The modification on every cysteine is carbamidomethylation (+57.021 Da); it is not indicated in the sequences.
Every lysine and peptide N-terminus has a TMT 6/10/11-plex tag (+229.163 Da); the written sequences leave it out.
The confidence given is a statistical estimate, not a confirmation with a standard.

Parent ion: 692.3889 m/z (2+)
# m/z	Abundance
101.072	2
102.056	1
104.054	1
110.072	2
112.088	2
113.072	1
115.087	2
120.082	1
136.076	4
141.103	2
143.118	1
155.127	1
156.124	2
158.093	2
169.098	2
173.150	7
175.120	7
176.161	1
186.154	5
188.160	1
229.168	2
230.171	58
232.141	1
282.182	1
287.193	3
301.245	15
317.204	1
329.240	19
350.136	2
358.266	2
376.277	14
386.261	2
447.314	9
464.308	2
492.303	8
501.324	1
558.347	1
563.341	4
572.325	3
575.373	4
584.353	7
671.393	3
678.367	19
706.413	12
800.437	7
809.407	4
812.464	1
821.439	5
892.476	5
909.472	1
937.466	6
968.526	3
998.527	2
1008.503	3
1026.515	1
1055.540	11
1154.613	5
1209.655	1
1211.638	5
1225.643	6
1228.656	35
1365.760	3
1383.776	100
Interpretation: GVGEVEPALAGR (0.90)
Molecular formula: C57[13C]4H103N16[15N]O19; Mass error: -6.4 ppm; Bond coverage: 8 of 11; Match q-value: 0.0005; From protein: D-amino-acid oxidase (thiO, Q0KF33); Location: 135-146; Observed mass: 1382.763 Da; Order not shown by the fragments: G3-E4, P7-A8, L9-A10
Fragment assignments:
  1383.776 prec
  230.171 whole tag
  175.120 y1
  800.437 b6
  584.353 y6
  572.325 b4
  287.193 b1
  671.393 b5
  968.526 b8
  158.093 y1-NH3
  998.527 y10
  112.088 immonium R-NH3
  386.261 b2
  358.266 a2
  812.464 y8
  232.141 y2
  102.056 immonium E
Probable co-eluting peptide: VYADMQAK, 2+, precursor 692.39. Ions: y1 376.277, y2 447.314, b2 492.303, b3 563.341, y3 575.373, b4 678.367, y4 706.413, b5 809.407, y5 821.439, y6 892.476, b6 937.466, b7 1008.503, y7 1055.540

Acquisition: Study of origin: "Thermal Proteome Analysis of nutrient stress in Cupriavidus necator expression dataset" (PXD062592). Biological source: Cupriavidus necator H16. The study examines how Cupriavidus necator H16 responds to nitrogen limitation, which induces PHA bioplastic production. Cells were grown 48 h in minimal gluconate medium with full or limited ammonium. They were compared by expression proteomics and by TMT-labelled thermal proteome profiling of intact cells across a heat gradient. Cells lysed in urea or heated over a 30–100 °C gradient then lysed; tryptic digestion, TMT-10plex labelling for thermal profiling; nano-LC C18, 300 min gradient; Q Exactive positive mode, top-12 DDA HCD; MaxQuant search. Sample details: strain: H16; material: cells. Enzymatic digestion was performed using trypsin. Which instrument? Q Exactive. Charge deconvolution was applied to those fragments whose charge was readable.